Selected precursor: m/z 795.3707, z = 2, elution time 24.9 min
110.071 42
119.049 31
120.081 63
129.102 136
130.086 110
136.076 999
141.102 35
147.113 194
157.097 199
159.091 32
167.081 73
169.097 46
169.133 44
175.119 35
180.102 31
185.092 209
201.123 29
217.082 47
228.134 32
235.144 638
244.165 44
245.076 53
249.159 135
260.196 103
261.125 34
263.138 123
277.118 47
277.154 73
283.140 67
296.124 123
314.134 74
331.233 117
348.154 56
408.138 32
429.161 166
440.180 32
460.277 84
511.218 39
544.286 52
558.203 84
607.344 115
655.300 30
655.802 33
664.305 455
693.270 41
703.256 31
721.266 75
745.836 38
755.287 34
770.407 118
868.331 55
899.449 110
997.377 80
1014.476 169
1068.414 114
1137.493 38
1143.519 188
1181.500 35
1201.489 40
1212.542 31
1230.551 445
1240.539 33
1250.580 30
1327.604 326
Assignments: 147.113 y1 +K, 260.196 y2 +I, 331.233 y3 +A, 460.277 y4 +E, 607.344 y5 +F, 770.407 y6 +Y, 899.449 y7 +E, 1014.476 y8 +D, 1143.519 y9 +E, 1230.551 y10 +S, 1327.604 y11 +P, 664.305 y11^2, 745.836 y12^2 +Y, 263.138 b2 +VY, 129.102 y1-H2O, 130.086 y1-NH3, 1212.542 y10-H2O, 655.300 y11-H2O^2, 235.144 a2, 157.097 internal PS-CO, 167.081 internal PS-H2O, 185.092 internal PS, 217.082 internal SE, 245.076 internal ED, 261.125 internal YP, 277.118 internal FE, 296.124 internal PSE-H2O, 314.134 internal PSE, 348.154 internal YPS, 408.138 internal DEY, 429.161 internal PSED, 440.180 internal EYF, 511.218 internal YFEA, 558.203 internal PSEDE, 721.266 internal PSEDEY, 120.081 imm F, 136.076 imm Y, 655.802 y11-H2O^2 M+1
Plausible peptides:
1. VYPSEDEYFEAIK	0.99
Modified residues: none
Calculated monoisotopic mass: 1588.7297 Da
Share of listed intensity explained: 83%
Protein: PTS system fructose/mannose-specific IIC component (COPRO5265_1497, B5Y675)
Protein positions: 318-330
Taxon: Coprothermobacter proteolyticus

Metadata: Sample details: organism: SEM1b microbial consortium (Ruminiclostridium thermocellum, Coprothermobacter proteolyticus, Methanothermobacter thermautotrophicus and others); material: cells from culture; medium: spruce cellulose medium; time: 18 h. Protease: trypsin. The instrument was Q Exactive, and the fragmentation method was HCD.